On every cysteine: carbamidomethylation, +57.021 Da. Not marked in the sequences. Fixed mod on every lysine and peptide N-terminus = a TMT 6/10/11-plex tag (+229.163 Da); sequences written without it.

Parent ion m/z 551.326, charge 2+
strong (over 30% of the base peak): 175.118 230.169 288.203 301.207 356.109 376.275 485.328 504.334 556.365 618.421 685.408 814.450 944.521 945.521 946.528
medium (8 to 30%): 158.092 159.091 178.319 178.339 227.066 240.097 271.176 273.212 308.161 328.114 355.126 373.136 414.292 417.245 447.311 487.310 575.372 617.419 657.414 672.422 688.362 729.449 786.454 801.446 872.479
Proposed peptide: ALAAEEIR
Estimated probability: 0.99
Modified residues: only the fixed ones
Formula: C45[13C]4H85N12[15N]O15
Theoretical neutral mass: 1100.6393 Da
Explained intensity: 51%
Backbone bonds with an ion: 7 of 7
From protein: ATPase WRNIP1 (WRNIP1, Q96S55)
Residues: 212-219
Order taken from the database: none
What each peak is: y1-NH3 158.09; y1 175.12; tag ion 230.17; y2-NH3 271.18; a1 273.21; y2 288.20; b1 301.21; b2 414.29; y3 417.25; b3 485.33; b4 556.37; a5 657.41; b5 685.41; y6 688.36; a6 786.45; y7 801.45; b6 814.45

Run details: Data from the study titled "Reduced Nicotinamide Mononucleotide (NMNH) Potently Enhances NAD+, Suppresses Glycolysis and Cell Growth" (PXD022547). Organism: Homo sapiens. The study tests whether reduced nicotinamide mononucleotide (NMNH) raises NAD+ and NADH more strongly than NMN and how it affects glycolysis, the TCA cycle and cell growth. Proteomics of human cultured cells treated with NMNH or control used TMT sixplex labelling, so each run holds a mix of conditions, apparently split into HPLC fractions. Recorded for this sample: material: cultured cells. The proteins had been digested by trypsin. Mass spectrometer: Orbitrap Fusion Lumos. Fragmentation method: HCD.